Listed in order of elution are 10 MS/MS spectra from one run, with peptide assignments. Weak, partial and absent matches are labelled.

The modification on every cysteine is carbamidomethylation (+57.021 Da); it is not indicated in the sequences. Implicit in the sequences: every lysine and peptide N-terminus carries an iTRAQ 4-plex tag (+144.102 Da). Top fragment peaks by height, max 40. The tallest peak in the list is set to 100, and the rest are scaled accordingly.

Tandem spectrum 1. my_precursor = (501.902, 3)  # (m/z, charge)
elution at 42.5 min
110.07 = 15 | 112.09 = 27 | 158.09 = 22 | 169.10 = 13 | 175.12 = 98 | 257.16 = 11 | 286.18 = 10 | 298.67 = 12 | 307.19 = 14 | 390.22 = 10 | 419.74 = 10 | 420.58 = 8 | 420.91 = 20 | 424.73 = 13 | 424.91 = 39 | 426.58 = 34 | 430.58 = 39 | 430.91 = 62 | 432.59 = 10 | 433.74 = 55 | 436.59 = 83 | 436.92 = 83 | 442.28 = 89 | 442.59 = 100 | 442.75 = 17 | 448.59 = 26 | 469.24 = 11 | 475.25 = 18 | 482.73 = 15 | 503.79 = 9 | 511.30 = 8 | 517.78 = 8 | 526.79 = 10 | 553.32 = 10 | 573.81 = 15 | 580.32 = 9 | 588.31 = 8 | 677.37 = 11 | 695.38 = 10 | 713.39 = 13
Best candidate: S[Phospho]RSRPSS[Phospho]PAVR
Assignment confidence: 50%
Lower-ranked matches: SRS[Phospho]RPSS[Phospho]PAVR (35%)
Marked peaks (top candidate): y1+ = 175.12, y4+ = 442.28, y1-NH3+ = 158.09, y2-NH3+ = 257.16, y5-H3PO4+ = 511.30, y7-H3PO4+ = 695.38, b4-H3PO4++ = 307.19, b7-H3PO4++ = 482.73, p-H3PO4+++ = 469.24, imm. R-NH3 = 112.09

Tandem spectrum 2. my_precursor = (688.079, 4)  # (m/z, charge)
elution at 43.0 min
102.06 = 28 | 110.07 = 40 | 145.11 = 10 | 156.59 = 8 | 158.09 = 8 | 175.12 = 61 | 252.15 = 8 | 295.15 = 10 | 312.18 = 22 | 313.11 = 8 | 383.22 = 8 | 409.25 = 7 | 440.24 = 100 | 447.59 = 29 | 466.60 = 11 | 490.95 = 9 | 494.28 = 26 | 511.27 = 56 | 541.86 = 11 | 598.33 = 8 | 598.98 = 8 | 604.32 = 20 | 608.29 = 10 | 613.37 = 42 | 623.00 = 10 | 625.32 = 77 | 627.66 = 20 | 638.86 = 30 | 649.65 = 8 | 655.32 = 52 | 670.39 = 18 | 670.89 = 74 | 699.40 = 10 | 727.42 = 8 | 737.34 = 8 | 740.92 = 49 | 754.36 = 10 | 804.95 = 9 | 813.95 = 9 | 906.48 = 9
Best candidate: LKGNKHDDGT[Phospho]QSDSENAGAHR
Assignment confidence: 35%
Lower-ranked matches: LKGNKHDDGTQSDS[Phospho]ENAGAHR (35%); LKGNKHDDGTQS[Phospho]DSENAGAHR (25%)
Marked peaks (top candidate): y1+ = 175.12, y2+ = 312.18, y2++ = 156.59, y3+ = 383.22, y4+ = 440.24, y5+ = 511.27, y6+ = 625.32, y7+ = 754.36, b7++ = 613.37, b7+++ = 409.25, b8++ = 670.89, b8+++ = 447.59, b9++ = 699.40, b9+++ = 466.60, y1-NH3+ = 158.09, y2-NH3+ = 295.15, y6-NH3+ = 608.29, y7-NH3+ = 737.34, b10-H3PO4++ = 740.92, b11-H3PO4++ = 804.95, imm. E = 102.06, imm. H = 110.07, cleaved tag = 145.11

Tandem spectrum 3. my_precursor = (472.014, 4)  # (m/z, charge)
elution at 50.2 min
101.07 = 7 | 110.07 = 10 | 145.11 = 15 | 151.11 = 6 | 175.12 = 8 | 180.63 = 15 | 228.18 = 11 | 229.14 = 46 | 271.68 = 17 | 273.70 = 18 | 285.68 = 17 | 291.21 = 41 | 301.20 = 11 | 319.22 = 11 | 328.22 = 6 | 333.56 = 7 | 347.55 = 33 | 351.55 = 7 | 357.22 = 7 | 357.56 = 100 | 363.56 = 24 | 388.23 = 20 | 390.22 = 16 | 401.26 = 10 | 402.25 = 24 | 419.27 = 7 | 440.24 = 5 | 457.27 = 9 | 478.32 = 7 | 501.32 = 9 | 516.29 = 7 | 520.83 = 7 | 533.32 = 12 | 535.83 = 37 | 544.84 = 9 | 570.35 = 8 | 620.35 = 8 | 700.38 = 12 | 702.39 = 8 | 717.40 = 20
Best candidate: RSS[Phospho]IIKDPSNQK
Assignment confidence: 75%
Lower-ranked matches: RS[Phospho]SIIKDPSNQK (20%)
Marked peaks (top candidate): y1+ = 291.21, y2+ = 419.27, y3+ = 533.32, y4+ = 620.35, y5+ = 717.40, b1++ = 151.11, b7+++ = 390.22, y2-H2O+ = 401.26, y2-NH3+ = 402.25, y3-NH3+ = 516.29, y5-NH3+ = 700.38, b3-H3PO4+ = 457.27, b3-H3PO4++ = 229.14, b4-H3PO4+ = 570.35, b4-H3PO4++ = 285.68, b6-H3PO4++ = 478.32, b7-H3PO4++ = 535.83, int(KD) = 388.23, int(IKD) = 501.32, imm. Q = 101.07, cleaved tag = 145.11

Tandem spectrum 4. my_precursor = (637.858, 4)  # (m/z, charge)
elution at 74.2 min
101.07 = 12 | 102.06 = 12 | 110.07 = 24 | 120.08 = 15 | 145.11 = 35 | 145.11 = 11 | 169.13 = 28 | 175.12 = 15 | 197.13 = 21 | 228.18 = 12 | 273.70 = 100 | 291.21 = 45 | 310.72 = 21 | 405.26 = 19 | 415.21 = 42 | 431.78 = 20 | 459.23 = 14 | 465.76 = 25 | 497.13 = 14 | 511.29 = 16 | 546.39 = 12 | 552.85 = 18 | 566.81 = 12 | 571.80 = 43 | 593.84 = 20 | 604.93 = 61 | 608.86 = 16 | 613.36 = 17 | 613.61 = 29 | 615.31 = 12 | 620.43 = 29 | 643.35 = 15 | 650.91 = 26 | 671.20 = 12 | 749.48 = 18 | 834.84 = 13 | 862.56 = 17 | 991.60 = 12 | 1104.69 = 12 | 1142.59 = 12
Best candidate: SNS[Phospho]PQKHTPVLELEGKK
Assignment confidence: 70%
Lower-ranked matches: S[Phospho]NSPQKHTPVLELEGKK (15%); SNSPQKHT[Phospho]PVLELEGKK (15%)
Marked peaks (top candidate): y1+ = 291.21, y3+ = 620.43, y3++ = 310.72, y4+ = 749.48, y5+ = 862.56, y5++ = 431.78, y6+ = 991.60, y7+ = 1104.69, y7++ = 552.85, y9++ = 650.91, y2-NH3+ = 546.39, y2-NH3++ = 273.70, b3-H3PO4+ = 415.21, p-H3PO4++++ = 613.36, int(PV-CO) = 169.13, int(PV) = 197.13, imm. Q = 101.07, imm. E = 102.06, imm. H = 110.07, cleaved tag = 145.11, p-H3PO4++++ M+1 = 613.61

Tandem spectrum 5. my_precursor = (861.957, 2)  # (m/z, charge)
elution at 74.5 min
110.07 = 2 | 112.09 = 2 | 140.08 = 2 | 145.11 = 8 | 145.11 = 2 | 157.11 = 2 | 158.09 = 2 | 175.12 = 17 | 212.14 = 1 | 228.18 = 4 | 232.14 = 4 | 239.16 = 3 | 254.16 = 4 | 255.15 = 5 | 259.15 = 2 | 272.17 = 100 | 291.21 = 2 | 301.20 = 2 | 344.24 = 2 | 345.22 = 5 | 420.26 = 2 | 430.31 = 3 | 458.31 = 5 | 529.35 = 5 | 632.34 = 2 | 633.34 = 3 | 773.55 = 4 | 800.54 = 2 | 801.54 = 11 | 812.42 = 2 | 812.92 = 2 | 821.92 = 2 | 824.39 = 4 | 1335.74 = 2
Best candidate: SILAKPSSS[Phospho]PDPR
Assignment confidence: 55%
Lower-ranked matches: SILAKPS[Phospho]SSPDPR (20%); SILAKPSS[Phospho]SPDPR (20%)
Marked peaks (top candidate): y1+ = 175.12, y2+ = 272.17, b1+ = 232.14, b2+ = 345.22, b3+ = 458.31, b4+ = 529.35, b5+ = 801.54, y1-H2O+ = 157.11, y1-NH3+ = 158.09, y2-H2O+ = 254.16, y2-NH3+ = 255.15, y8-H3PO4+ = 824.39, a3+ = 430.31, a5+ = 773.55, int(AK) = 344.24, imm. R-NH3 = 112.09, cleaved tag = 145.11

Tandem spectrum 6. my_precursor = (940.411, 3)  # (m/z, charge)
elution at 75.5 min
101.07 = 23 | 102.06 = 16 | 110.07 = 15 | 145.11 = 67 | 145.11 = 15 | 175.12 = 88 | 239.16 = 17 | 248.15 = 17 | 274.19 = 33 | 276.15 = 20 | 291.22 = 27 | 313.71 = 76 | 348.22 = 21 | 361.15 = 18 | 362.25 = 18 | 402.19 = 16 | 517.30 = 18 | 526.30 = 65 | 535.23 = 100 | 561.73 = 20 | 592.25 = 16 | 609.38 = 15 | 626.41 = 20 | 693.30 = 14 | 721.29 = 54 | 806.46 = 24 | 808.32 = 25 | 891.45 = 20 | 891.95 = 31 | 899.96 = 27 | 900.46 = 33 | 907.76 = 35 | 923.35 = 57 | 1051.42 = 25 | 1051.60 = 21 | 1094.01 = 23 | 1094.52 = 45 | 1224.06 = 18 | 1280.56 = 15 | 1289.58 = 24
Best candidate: MGSDGESDQASATSSDEVQS[Phospho]PVRVR
Assignment confidence: 98%
Modified residues: phosphorylation on S20
Molecular formula: C105[13C]3H180N34[15N]O49PS
Marked peaks: y1+ = 175.12, y2+ = 274.19, y5+ = 626.41, y5++ = 313.71, b1+ = 276.15, b4+ = 535.23, b5+ = 592.25, b6+ = 721.29, b7+ = 808.32, b8+ = 923.35, b9+ = 1051.42, y5-NH3+ = 609.38, y6-H3PO4++ = 348.22, y9-H3PO4+ = 1051.60, y9-H3PO4++ = 526.30, y17-H3PO4++ = 899.96, y21-H3PO4++ = 1094.01, b3-H2O+ = 402.19, a1+ = 248.15, a6+ = 693.30, p-H3PO4+++ = 907.76, imm. Q = 101.07, imm. E = 102.06, cleaved tag = 145.11, y17-H3PO4++ M+1 = 900.46, y21-H3PO4++ M+1 = 1094.52

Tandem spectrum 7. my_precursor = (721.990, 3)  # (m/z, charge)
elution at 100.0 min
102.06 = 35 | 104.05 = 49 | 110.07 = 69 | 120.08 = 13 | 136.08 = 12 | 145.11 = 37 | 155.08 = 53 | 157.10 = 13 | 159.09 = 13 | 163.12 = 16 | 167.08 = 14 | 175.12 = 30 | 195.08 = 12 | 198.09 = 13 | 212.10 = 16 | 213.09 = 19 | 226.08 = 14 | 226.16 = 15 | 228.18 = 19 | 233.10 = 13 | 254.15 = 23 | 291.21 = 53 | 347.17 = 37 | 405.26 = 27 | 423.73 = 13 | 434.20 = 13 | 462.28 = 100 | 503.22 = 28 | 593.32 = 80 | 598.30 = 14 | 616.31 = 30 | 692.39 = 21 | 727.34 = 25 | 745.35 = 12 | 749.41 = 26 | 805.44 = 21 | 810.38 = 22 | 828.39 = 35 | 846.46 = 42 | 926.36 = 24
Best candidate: SDSS[Phospho]LETMENPGVMGNK
Assignment confidence: 98%
Modified residues: phosphorylation on S4
Molecular formula: C79[13C]6H143N22[15N]2O35PS2
Marked peaks: y1+ = 291.21, y2+ = 405.26, y3+ = 462.28, y4+ = 593.32, y5+ = 692.39, y6+ = 749.41, y7+ = 846.46, y7++ = 423.73, b2+ = 347.17, b3+ = 434.20, b4-H3PO4+ = 503.22, b5-H3PO4+ = 616.31, b6-H3PO4+ = 745.35, b7-H2O+ = 926.36, int(PG) = 155.08, int(GV) = 157.10, int(NP) = 212.10, int(TM) = 233.10, int(PGV) = 254.15, imm. E = 102.06, imm. M = 104.05, cleaved tag = 145.11

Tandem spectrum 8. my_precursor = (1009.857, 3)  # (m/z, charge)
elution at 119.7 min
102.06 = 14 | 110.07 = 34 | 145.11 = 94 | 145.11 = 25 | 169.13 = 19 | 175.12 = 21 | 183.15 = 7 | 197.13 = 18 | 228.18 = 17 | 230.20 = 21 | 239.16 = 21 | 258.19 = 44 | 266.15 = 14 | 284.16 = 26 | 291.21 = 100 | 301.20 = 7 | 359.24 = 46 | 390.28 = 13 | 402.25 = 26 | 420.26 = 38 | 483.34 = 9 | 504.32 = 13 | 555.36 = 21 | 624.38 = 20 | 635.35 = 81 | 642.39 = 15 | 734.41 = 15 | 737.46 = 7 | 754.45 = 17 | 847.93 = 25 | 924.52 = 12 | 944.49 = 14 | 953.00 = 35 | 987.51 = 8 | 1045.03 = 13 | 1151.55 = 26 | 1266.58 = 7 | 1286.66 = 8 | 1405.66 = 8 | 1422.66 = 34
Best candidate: LTPVSLSNS[Phospho]PIKGVDCQEVSQEK
Assignment confidence: 90%
Lower-ranked matches: LTPVSLS[Phospho]NSPIKGVDCQEVSQEK (10%)
Modified residues: phosphorylation on S9
Molecular formula: C118[13C]9H216N32[15N]3O45PS
Marked peaks (top candidate): y1+ = 291.21, y2+ = 420.26, y4+ = 635.35, y5+ = 734.41, y8+ = 1151.55, y9+ = 1266.58, y11+ = 1422.66, y12++ = 847.93, y14++ = 953.00, b1+ = 258.19, b2+ = 359.24, b4+ = 555.36, b5+ = 642.39, y2-H2O+ = 402.25, y3-NH3++ = 266.15, y14-NH3++ = 944.49, y15-H3PO4++ = 987.51, b5-H2O+ = 624.38, b6-H2O+ = 737.46, b12-H3PO4++ = 754.45, a1+ = 230.20, int(PV-CO) = 169.13, int(PV) = 197.13, int(PVS) = 284.16, int(PIK) = 483.34, imm. E = 102.06, cleaved tag = 145.11

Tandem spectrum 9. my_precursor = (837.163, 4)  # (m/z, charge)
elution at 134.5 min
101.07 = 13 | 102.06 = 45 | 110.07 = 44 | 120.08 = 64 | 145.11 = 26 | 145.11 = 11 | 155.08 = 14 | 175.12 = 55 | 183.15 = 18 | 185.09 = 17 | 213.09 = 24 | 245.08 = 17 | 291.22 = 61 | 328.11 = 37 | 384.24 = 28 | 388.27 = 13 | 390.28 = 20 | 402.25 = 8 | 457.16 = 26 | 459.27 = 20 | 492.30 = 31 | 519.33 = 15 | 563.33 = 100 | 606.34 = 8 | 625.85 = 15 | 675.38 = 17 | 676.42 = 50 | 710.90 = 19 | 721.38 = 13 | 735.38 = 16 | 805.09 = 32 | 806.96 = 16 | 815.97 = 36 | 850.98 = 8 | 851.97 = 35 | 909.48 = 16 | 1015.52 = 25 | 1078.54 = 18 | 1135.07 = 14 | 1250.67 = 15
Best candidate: VTFALPDDEAEDTS[Phospho]PLAVKQESDEVK
Assignment confidence: 80%
Lower-ranked matches: VTFALPDDEAEDT[Phospho]SPLAVKQESDEVK (10%)
Marked peaks (top candidate): y1+ = 291.22, y2+ = 390.28, y3+ = 519.33, y5+ = 721.38, y8++ = 625.85, y9++ = 675.38, y10++ = 710.90, y12++ = 815.97, b3+ = 492.30, b4+ = 563.33, b5+ = 676.42, y12-H2O++ = 806.96, int(PD-CO) = 185.09, int(PD) = 213.09, int(DE) = 245.08, int(PDD) = 328.11, int(PDDE) = 457.16, imm. Q = 101.07, imm. E = 102.06, imm. F = 120.08, cleaved tag = 145.11

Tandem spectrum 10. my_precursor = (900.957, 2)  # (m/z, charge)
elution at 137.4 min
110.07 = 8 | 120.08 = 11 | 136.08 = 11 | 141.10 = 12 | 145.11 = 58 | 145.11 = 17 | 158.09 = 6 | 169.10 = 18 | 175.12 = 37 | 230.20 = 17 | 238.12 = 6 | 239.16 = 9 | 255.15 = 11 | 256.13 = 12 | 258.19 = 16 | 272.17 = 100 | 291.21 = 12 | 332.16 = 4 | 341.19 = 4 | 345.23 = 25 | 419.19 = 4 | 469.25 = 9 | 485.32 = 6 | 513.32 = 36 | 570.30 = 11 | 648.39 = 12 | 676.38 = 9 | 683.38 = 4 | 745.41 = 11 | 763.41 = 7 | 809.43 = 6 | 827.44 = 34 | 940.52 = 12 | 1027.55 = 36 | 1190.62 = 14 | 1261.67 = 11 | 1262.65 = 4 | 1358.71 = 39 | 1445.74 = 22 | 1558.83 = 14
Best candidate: LSPAYSLGSLTGAS[Phospho]PR
Assignment confidence: 99%
Modified residues: phosphorylation on S14
Molecular formula: C73[13C]3H126N20[15N]O27P
Marked peaks: y1+ = 175.12, y2+ = 272.17, b1+ = 258.19, b2+ = 345.23, b4+ = 513.32, b5+ = 676.38, b6+ = 763.41, y1-NH3+ = 158.09, y2-NH3+ = 255.15, y3-H3PO4+ = 341.19, y5-H3PO4+ = 469.25, y6-H3PO4+ = 570.30, y7-H3PO4+ = 683.38, y9-H3PO4+ = 827.44, y10-H3PO4+ = 940.52, y11-H3PO4+ = 1027.55, y12-H3PO4+ = 1190.62, y13-H3PO4+ = 1261.67, y14-H3PO4+ = 1358.71, y15-H3PO4+ = 1445.74, b6-H2O+ = 745.41, a1+ = 230.20, a4+ = 485.32, a5+ = 648.39, int(PA-CO) = 141.10, int(PA) = 169.10, int(SPA-H2O) = 238.12, int(SPA) = 256.13, int(PAY) = 332.16, int(SPAY) = 419.19, imm. Y = 136.08, cleaved tag = 145.11

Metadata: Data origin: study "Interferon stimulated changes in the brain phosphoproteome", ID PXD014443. The sample derives from Mus musculus. The study asks how type I interferon (IFN-α) changes protein phosphorylation in the brain. Primary mouse microglia and astrocytes were treated with IFN-α for 0, 5, 15 and 30 min, and cerebella of transgenic GIFN39 mice with brain-targeted IFN-α production were compared with wild-type mice. Conditions were multiplexed with isobaric labels, and peptides were split into phospho-enriched and non-phosphorylated populations with HILIC fractionation. Digestion protease: trypsin. The spectra were recorded on Q Exactive.